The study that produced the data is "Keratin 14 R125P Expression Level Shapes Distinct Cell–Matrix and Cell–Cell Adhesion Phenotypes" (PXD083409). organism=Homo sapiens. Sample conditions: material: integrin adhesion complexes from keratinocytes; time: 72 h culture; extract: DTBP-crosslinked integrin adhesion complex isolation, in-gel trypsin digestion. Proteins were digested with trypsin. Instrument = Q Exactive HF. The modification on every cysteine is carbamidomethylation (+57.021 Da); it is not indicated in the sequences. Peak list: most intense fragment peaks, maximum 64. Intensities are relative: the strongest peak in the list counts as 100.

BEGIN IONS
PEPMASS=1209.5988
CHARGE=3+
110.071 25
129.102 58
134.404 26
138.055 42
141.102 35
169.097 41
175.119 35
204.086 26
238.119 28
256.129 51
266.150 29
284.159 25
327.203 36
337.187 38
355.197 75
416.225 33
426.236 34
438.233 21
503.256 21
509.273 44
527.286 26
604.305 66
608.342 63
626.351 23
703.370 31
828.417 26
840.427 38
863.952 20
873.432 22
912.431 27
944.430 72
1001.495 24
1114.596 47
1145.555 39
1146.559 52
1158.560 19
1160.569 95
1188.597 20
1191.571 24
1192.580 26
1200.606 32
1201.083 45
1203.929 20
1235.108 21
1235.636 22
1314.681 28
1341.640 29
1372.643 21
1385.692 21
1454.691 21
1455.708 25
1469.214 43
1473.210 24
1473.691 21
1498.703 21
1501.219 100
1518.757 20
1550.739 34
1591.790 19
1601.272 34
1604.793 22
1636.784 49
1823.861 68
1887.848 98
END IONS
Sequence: APSVATVGSICDLNLKIPEINSSDM[Oxidation]SAHVTSPSGR (0.99)
PTMs: oxidation on M25; Chemical formula: C151H252N44O55S2; Error: +0.8 ppm; Cleavages seen: 17 of 34; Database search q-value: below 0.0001; From protein: Filamin-B (FLNB, O75369); Position in protein: 2105-2139; Neutral mass: 3625.775 Da; Order taken from the database: A1-P2, G8-I10, C11-D12, L13-N14, L15-I17, P18-D24, M25-A27, P32-G34
Assigned peaks: [(175.119, "y1"), (416.225, "y4"), (503.256, "y5"), (604.305, "y6"), (703.370, "y7"), (840.427, "y8"), (1145.555, "y11"), (1887.848, "y18"), (944.430, "y18++"), (1235.108, "y23++"), (1372.643, "y25++"), (1501.219, "y28++"), (1550.739, "y29++"), (1601.272, "y30++"), (1636.784, "y31++"), (169.097, "b2"), (256.129, "b3"), (355.197, "b4"), (426.236, "b5"), (527.286, "b6"), (626.351, "b7"), (1158.560, "b12"), (1385.692, "b14"), (1823.861, "y18-CH4SO"), (912.431, "y18-CH4SO++"), (1469.214, "y28-CH4SO++"), (1518.757, "y29-CH4SO++"), (1604.793, "y31-CH4SO++"), (238.119, "b3-H2O"), (337.187, "b4-H2O"), (509.273, "b6-H2O"), (608.342, "b7-H2O"), (141.102, "a2"), (327.203, "a4"), (1203.929, "p-NH3+++"), (266.150, "int. PSV-H2O"), (284.159, "int. PSV"), (110.071, "Imm-H"), (1146.559, "y11 isotope")]